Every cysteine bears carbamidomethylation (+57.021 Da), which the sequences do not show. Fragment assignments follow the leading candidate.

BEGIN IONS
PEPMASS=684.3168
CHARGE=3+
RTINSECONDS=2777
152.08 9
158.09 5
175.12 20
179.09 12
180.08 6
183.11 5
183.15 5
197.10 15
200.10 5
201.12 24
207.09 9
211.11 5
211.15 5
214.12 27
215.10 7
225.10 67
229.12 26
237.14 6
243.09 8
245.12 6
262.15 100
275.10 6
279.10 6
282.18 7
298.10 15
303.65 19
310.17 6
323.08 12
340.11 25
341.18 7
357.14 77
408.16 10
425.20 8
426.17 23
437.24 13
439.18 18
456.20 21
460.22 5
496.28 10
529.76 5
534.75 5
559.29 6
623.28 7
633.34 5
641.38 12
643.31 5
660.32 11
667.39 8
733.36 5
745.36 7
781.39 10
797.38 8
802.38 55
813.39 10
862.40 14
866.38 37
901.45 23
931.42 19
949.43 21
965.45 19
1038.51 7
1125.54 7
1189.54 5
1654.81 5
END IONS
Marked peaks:
* 175.12 = y1 +R
* 262.15 = y2 +S
* 623.28 = y5 +VM(+15.99)D
* 866.38 = y7 +GW
* 965.45 = y8 +V
* 1189.54 = y10 +SH
* 813.39 = y14++
* 225.10 = b2 +HS
* 426.17 = b4 +SN
* 733.36 = b7 +PPL
* 862.40 = b8 +E
* 949.43 = b9 +S
* 158.09 = y1-NH3
* 245.12 = y2-NH3
* 460.22 = y4-CH4SO
* 559.29 = y5-CH4SO
* 745.36 = y6-CH4SO
* 802.38 = y7-CH4SO
* 901.45 = y8-CH4SO
* 1038.51 = y9-CH4SO
* 1125.54 = y10-CH4SO
* 781.39 = y14-CH4SO++
* 207.09 = b2-H2O
* 408.16 = b4-H2O
* 931.42 = b9-H2O
* 197.10 = a2
* 183.15 = internal PL-CO
* 211.15 = internal PL
* 237.14 = internal HV
* 437.24 = internal PPLE
Ranking:
  HSSNPPLESHVGWVM(+15.99)DSR, 0.99
Formula: C87H131N27O29S
Theoretical neutral mass: 2049.9327 Da
Precursor mass error: -2.0 ppm
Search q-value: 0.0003
Protein: La-related protein 1 (LARP1, Q6PKG0)
Taxon: Homo sapiens

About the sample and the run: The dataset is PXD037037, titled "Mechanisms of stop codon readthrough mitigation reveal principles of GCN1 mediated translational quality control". Species listed for the study: Caenorhabditis elegans and Homo sapiens. Protein cleavage by trypsin. The instrument was Q Exactive HF, and the fragmentation method was HCD.